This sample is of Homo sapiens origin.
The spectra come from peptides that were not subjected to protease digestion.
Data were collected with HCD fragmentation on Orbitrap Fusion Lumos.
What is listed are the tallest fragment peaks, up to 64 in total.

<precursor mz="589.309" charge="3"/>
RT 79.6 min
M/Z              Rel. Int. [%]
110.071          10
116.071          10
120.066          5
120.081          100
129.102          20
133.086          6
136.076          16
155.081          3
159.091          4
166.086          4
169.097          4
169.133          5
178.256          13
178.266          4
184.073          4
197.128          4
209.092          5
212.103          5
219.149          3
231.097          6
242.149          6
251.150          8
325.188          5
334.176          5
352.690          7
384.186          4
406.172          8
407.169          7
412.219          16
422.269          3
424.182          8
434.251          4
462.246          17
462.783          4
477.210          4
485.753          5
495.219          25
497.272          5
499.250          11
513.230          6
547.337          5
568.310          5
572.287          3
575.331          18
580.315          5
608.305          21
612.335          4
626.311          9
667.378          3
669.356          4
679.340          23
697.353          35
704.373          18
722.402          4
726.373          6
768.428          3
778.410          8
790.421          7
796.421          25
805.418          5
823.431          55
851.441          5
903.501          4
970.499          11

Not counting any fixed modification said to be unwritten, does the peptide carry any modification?
Nope.

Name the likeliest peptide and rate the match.
EPGTGALAVFPNIHLET [confident]

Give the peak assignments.
* 120.081 = immonium F
* 823.431 = y7
* 697.353 = b8
* 796.421 = b9
* 495.219 = b6-H2O
* 679.340 = b8-H2O
* 608.305 = b7-H2O
* 575.331 = int. PNIHL
* 704.373 = int. PNIHLE
* 462.246 = int. PNIH
* 412.219 = y7 2+
* 499.250 = y4
* 970.499 = y8
* 110.071 = immonium H
* 626.311 = b7
* 424.182 = b5-H2O
* 251.150 = int. IH
* 778.410 = b9-H2O
* 231.097 = y2-H2O
* 726.373 = y6
* 242.149 = int. GAL
* 513.230 = b6
* 485.753 = y8 2+
* 325.188 = int. PNI
* 497.272 = int. PGTGAL
* 805.418 = y7-H2O
* 120.066 = y1
* 212.103 = int. PN
* 209.092 = b2-H2O
* 384.186 = int. PGTGA
* 669.356 = a8
* 612.335 = y5
* 155.081 = int. PG
* 768.428 = a9

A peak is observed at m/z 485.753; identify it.
m/z 485.753 represents y8 2+, namely the last 8 residues (FPNIHLET), charge 2+.